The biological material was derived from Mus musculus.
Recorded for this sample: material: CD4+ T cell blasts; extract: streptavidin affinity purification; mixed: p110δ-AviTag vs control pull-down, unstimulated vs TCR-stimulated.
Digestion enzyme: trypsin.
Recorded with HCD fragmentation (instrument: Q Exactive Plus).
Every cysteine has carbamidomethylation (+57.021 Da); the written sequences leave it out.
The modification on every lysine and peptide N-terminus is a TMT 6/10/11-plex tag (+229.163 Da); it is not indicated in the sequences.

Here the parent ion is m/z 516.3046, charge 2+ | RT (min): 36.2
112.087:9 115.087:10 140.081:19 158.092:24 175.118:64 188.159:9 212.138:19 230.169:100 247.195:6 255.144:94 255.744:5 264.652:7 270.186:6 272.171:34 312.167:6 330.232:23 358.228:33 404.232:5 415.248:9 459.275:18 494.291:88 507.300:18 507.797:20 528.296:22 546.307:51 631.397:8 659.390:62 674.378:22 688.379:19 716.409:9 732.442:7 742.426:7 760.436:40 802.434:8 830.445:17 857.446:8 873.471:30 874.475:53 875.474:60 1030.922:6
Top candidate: QTSLTPR
Conf.: confident
PTMs: only the fixed ones; Elemental formula: C41[13C]4H79N12[15N]O14; Calculated monoisotopic mass: 1030.5974 Da; Cleavages seen: 6 of 6; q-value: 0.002; From protein: ATP-dependent clpX-like chaperone, mitochondrial (Clpx, Q9JHS4); Residues: 219-225; Measured neutral mass: 1030.595 Da; Order not shown by the fragments: none
Ion assignments:
112.087 9 imm R-NH3
115.087 10 ?
140.081 19 ?
158.092 24 y1-NH3+
175.118 64 y1+
188.159 9 ?
212.138 19 ?
230.169 100 tag ion
247.195 6 ?
255.144 94 y2-NH3+
255.744 5 ?
264.652 7 ?
270.186 6 ?
272.171 34 y2+
312.167 6 ?
330.232 23 a1+
358.228 33 b1+
404.232 5 ?
415.248 9 ?
459.275 18 b2+
494.291 88 ?
507.300 18 precursor-H2O++
507.797 20 precursor-H2O++ 13C
528.296 22 b3-H2O+
546.307 51 b3+
631.397 8 a4+
659.390 62 b4+
674.378 22 y6+
688.379 19 ?
716.409 9 ?
732.442 7 a5+
742.426 7 b5-H2O+
760.436 40 b5+
802.434 8 ?
830.445 17 ?
857.446 8 ?
873.471 30 ?
874.475 53 ?
875.474 60 ?
1030.922 6 ?